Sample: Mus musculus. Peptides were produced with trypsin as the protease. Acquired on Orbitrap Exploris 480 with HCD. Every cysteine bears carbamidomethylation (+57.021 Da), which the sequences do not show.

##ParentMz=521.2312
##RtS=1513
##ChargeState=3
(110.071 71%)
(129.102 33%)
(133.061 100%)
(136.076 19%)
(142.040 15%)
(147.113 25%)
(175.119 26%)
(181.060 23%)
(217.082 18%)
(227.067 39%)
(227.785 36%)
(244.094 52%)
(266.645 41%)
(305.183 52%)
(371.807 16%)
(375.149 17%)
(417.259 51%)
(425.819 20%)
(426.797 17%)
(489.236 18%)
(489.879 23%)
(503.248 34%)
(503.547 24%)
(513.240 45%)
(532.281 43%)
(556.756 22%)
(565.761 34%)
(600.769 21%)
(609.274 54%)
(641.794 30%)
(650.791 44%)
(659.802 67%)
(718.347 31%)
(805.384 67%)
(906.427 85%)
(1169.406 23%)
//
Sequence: DQTSSHTSADDKNR
Match probability: 99%
Theoretical neutral mass: 1560.6764 Da
Backbone bonds with an ion: 9 of 13
Protein: Cytokine-like nuclear factor N-PAC (Glyr1, Q922P9)
Measured neutral mass: 1560.672 Da
What each peak is:
906.427	y8
110.071	immonium H
659.802	y12^2+
805.384	y7
609.274	y11^2+
244.094	b2
417.259	y3
513.240	y9-H2O^2+
650.791	y12-H2O^2+
532.281	y4
266.645	y4^2+
227.067	b2-NH3
565.761	y10^2+
718.347	y6
175.119	y1
556.756	y10-H2O^2+
600.769	y11-NH3^2+
375.149	int TSAD